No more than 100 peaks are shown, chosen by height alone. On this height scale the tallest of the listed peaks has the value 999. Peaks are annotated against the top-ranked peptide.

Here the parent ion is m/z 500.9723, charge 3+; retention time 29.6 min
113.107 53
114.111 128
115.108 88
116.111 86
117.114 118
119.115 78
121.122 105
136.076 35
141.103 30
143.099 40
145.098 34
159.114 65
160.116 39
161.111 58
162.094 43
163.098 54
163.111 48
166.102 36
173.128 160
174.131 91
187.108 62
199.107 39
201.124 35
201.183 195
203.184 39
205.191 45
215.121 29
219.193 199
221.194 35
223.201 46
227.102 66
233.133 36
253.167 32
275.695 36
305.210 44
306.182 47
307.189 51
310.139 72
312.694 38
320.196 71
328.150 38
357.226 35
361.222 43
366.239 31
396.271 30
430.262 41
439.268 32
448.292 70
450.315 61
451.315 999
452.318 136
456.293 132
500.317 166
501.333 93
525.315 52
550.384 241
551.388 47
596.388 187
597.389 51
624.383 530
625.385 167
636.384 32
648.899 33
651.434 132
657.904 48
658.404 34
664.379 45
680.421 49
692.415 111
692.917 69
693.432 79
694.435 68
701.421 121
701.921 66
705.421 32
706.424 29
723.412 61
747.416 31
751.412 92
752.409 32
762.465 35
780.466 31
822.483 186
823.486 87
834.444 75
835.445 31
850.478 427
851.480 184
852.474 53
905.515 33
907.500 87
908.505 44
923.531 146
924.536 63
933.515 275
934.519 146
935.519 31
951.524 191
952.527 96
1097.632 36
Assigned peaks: y1 451.315; b6 624.383; b8 850.478; b9-H2O 933.515; y2 550.384; b9 951.524; a6 596.388; a8 822.483; b8 isotope 851.480; b6 isotope 625.385; int. SI-CO 173.128; a9 923.531; b9-H2O isotope 934.519; y1 isotope 452.318; b4 456.293; y3 651.434; reporter 114.111; y10²⁺ 701.421; reporter 117.114; y10-H2O²⁺ 692.415; reporter 121.122; b9 isotope 952.527; reporter 115.108; a8 isotope 823.486; reporter 116.111; reporter 119.115; int. PET-H2O 310.139; y10-H2O²⁺ isotope 692.917; y10²⁺ isotope 701.921; int. PE 227.102; a2 159.114; a9 isotope 924.536; b2 187.108; reporter 113.107; a6 isotope 597.389; y9²⁺ 657.904; y2 isotope 551.388; tag ion 305.210; b7²⁺ 361.222; y5-H2O²⁺ 430.262; int. PE-CO 199.107; b6²⁺ 312.694; int. PET 328.150; y2²⁺ 275.695; int. SIR 357.226; y4-H2O 762.465; int. SI 201.124; y9²⁺ isotope 658.404; y9-H2O²⁺ 648.899; y5²⁺ 439.268; y4 780.466; b9-H2O 2nd isotope 935.519
Top candidate: VSIRPAPETVK[iTRAQ8plex]
Probability: 0.99
Chemical formula: C60[13C]7H117N18[15N]O19
Monoisotopic mass: 1499.8978 Da
Mass error: -1.8 ppm
Cleavages seen: 8 of 10
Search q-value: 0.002
Precursor neutral mass: 1499.895 Da

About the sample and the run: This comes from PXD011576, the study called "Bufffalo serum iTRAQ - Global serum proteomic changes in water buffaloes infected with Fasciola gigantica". Sampled organism(s): Bos taurus. Conditions of this sample: material: serum; extract: abundant protein depletion (ProteoMiner), tryptic peptides. The protein sample was treated with trypsin for digestion. Spectra were recorded on LTQ Orbitrap using HCD fragmentation.